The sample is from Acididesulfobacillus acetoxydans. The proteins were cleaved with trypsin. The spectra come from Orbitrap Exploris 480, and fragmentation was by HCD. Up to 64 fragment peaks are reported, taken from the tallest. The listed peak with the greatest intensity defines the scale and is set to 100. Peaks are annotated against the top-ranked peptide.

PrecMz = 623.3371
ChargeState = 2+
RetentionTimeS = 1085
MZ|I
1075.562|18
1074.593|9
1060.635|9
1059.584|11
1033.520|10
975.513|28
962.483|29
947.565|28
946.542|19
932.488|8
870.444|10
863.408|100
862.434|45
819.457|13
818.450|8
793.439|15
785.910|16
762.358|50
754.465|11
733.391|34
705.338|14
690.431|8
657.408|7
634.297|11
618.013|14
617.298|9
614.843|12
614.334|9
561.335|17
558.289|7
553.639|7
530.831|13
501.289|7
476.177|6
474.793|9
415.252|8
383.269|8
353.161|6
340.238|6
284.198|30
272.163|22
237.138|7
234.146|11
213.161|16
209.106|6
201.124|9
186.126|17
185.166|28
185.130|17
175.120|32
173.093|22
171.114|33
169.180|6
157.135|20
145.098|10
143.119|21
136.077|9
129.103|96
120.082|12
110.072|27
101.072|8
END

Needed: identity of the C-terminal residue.
R, arginine.

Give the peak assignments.
175.120 y1 +R, 634.297 y5, 705.338 y6 +A, 762.358 y7 +G, 863.408 y8 +T, 962.483 y9 +V, 1075.562 y10 +L, 171.114 b2 +AV, 284.198 b3 +L, 383.269 b4 +V, 143.119 a2, 614.334 precursor-H2O^2, 101.072 immonium Q

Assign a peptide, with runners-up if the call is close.
AVLVTGAMQAER
Certainty: 99%

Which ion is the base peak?
The ion y8 gives the peak at m/z 863.408; it corresponds to the last 8 residues (TGAMQAER), charge 1+.

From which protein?
NAD synthase (DEACI_2545, A0A8S0Y3A7), residues 62 to 73.

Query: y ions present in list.
y1, y5, y6, y7, y8, y9 and y10.